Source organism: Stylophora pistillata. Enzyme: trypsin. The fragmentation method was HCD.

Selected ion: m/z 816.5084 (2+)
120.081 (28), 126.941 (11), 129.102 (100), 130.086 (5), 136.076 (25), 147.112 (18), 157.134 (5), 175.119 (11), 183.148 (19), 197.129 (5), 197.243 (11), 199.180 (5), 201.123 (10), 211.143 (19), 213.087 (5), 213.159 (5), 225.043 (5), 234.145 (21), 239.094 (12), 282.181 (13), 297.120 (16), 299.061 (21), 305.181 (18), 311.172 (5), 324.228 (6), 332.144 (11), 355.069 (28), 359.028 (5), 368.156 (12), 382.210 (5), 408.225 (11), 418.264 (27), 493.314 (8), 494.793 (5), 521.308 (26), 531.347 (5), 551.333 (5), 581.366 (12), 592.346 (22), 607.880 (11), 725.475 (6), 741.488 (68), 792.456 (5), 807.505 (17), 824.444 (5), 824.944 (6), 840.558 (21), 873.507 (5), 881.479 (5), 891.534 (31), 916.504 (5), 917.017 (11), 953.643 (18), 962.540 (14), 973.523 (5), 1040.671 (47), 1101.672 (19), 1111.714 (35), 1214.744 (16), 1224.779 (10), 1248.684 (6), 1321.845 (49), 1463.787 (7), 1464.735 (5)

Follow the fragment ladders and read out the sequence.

The precursor is at m/z 816.5084, its charge is 2+, and its neutral mass is 1631.002 Da.

y ladder, read from the C-terminal end, beginning with water plus a proton (19.018):
y1 147.112: +128.094 = K
y2 234.145: +87.033 = S
y3 305.181: +71.036 = A
y4 418.264: +113.083 = L/I
y5 531.347: +113.083 = L/I
y7 741.488: +210.141 = maybe L/I + P; order not shown
y8 840.558: +99.070 = V
y9 953.643: +113.085 = L/I
y10 1040.671: +87.028 = S
y11 1111.714: +71.043 = A
y12 1224.779: +113.065 = L/I
y13 1321.845: +97.066 = P
Mass difference, last y ion to MH+: 310.16 = residues left unassigned

The b ladder begins at 1.007 (a proton) and is read from the N-terminus:
b? 311.172: +310.165 = residues left unassigned
b? 408.225: +97.053 = P
b? 521.308: +113.083 = L/I
b? 592.346: +71.038 = A
b? 792.456: +200.110 = maybe L/I + S, or T + V; order not shown
b? 891.534: +99.078 = V
b? 1101.672: +210.138 = maybe L/I + P; order not shown
b? 1214.744: +113.072 = L/I

Reading, N- to C-terminus: <gap 310.165>PLASLV<gap 210.138>LLASK (unresolved stretches are given as masses). L = Leu or Ile.

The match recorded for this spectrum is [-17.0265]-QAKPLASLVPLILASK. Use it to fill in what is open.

310.165 Da is [-17.0265]-QAK, whose residues add up to 310.164.
210.138 Da is PL, whose residues add up to 210.137.
Whole peptide: calculated 1631.002 Da, measured 1631.002.

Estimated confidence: confident, 99%
Peak identities: y1-H2O = 129.102, y1-NH3 = 130.086, y1 = 147.112, int. PL-CO = 183.148, int. VP = 197.129, int. SL = 201.123, int. PL = 211.143, int. LV = 213.159, y2 = 234.145, int. PLA = 282.181, y3 = 305.181, b3 = 311.172, int. PLI = 324.228, b4 = 408.225, y4 = 418.264, a5 = 493.314, b10²⁺ = 494.793, b5 = 521.308, y5 = 531.347, b11²⁺ = 551.333, int. PLASLV = 581.366, b6 = 592.346, b12²⁺ = 607.880, y14²⁺ = 725.475, y7 = 741.488, b8 = 792.456, precursor-H2O²⁺ = 807.505, y8 = 840.558, b9-H2O = 873.507, b9 = 891.534, y9 = 953.643, y10 = 1040.671, b11 = 1101.672, y11 = 1111.714, b12 = 1214.744, y12 = 1224.779, y13 = 1321.845